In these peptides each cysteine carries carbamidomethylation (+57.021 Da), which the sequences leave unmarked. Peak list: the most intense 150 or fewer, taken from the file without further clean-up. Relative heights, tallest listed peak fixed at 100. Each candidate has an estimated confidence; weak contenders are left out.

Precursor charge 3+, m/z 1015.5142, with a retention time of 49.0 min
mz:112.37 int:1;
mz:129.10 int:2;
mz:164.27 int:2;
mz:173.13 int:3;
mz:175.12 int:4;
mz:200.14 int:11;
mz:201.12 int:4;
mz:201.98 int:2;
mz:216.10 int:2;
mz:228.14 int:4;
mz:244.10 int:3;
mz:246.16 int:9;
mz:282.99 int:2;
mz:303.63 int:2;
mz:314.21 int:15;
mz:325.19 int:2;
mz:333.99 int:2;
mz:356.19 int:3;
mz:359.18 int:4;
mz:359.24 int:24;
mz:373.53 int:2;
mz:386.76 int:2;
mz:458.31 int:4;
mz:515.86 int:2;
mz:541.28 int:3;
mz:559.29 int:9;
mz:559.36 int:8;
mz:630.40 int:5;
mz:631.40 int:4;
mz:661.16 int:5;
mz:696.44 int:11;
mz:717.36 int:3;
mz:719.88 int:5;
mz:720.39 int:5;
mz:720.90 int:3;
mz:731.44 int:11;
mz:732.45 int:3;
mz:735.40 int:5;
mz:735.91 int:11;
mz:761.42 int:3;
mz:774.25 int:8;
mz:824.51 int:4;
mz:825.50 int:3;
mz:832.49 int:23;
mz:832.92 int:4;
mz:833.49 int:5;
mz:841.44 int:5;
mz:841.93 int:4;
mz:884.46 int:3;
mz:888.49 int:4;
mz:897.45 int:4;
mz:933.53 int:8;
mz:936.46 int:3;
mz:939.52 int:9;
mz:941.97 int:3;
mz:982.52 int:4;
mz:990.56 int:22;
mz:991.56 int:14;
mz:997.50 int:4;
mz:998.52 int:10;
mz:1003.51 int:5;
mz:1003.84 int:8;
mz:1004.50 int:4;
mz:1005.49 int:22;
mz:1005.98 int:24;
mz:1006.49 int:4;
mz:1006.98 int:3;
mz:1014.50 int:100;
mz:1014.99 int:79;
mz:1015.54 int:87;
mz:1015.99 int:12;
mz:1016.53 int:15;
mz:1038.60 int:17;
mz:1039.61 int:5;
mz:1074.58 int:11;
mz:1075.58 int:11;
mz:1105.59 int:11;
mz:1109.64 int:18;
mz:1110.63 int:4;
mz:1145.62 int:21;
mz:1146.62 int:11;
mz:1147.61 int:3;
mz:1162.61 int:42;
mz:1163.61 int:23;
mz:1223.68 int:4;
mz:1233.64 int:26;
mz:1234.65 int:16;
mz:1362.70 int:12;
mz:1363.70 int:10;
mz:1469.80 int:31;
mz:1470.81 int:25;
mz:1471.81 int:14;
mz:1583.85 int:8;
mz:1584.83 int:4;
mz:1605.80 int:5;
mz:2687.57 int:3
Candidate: NIGAKLVQDVANN[Deamidated]TNEEAGDGTTTATVLAR
Estimated confidence: low
Other candidates: NIGAKLVQDVANNTN[Deamidated]EEAGDGTTTATVLAR (low)
These differ only in where the modification sits.
Measured neutral mass: 3043.521 Da
Peak annotations, taking the likeliest candidate: TV-CO internal at 173.13; y1 at 175.12; a2 at 200.14; TV internal at 201.12; TN internal at 216.10; b2 at 228.14; QD internal at 244.10; y2 at 246.16; TVL internal at 314.21; b4 at 356.19; y3 at 359.24; y4 at 458.31; y5 at 559.36; y6 at 630.40; y6 iso1 at 631.40; b7 at 696.44; b14++ at 720.39; b14++ iso1 at 720.90; y7 at 731.44; y7 iso1 at 732.45; b8 at 824.51; y8 at 832.49; b16-H2O++ at 832.92; y8 iso1 at 833.49; b16++ at 841.93; b17-H2O++ at 897.45; y9 at 933.53; b9 at 939.52; b18++ at 941.97; y10 at 990.56; y10 iso1 at 991.56; b10 at 1038.60; b10 iso1 at 1039.61; y11 at 1105.59; b11 at 1109.64; y12 at 1162.61; y12 iso1 at 1163.61; b12 at 1223.68; y13 at 1233.64; y13 iso1 at 1234.65; y14 at 1362.70; y14 iso1 at 1363.70; y16 at 1605.80

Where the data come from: Sample organism: Homo sapiens. Protease: trypsin. Frag. method: HCD.